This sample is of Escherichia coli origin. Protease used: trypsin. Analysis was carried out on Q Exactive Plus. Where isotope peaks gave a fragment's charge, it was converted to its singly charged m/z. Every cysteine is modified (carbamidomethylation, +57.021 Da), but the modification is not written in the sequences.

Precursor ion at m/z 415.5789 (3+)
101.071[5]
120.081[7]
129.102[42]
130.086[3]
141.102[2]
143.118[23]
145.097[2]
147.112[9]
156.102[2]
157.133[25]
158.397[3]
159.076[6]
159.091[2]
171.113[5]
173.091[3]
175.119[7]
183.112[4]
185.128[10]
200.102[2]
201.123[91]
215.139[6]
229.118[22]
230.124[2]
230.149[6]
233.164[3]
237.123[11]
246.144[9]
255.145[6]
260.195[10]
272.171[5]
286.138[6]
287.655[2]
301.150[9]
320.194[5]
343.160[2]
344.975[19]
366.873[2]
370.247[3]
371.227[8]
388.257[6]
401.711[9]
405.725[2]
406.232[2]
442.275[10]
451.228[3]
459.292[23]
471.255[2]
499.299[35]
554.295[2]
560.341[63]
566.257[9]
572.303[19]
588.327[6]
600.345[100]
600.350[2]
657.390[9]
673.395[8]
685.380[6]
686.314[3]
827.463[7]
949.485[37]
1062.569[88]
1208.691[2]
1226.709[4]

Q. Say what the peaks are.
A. {"Q immonium": 101.071, "y(1)-H2O": 129.102, "y(1)-NH3": 130.086, "y(1)": 147.112, "b(2)": 230.149, "y(2)": 260.195, "y(3)-NH3": 371.227, "y(3)": 388.257, "y(4)": 459.292, "b(6)-H2O": 554.295, "y(5)": 560.341, "b(6)": 572.303, "a(7)": 657.390, "b(7)": 685.380, "y(8)-H2O": 827.463}

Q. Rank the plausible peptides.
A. TKGIDGLTAQLK, probability 0.99

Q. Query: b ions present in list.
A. b2, b6 and b7.

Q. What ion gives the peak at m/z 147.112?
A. m/z 147.112 is labelled y(1), which refers to the last residue (K), charge 1+.

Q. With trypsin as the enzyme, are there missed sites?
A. Cleavage was missed after K2, for a total of 1.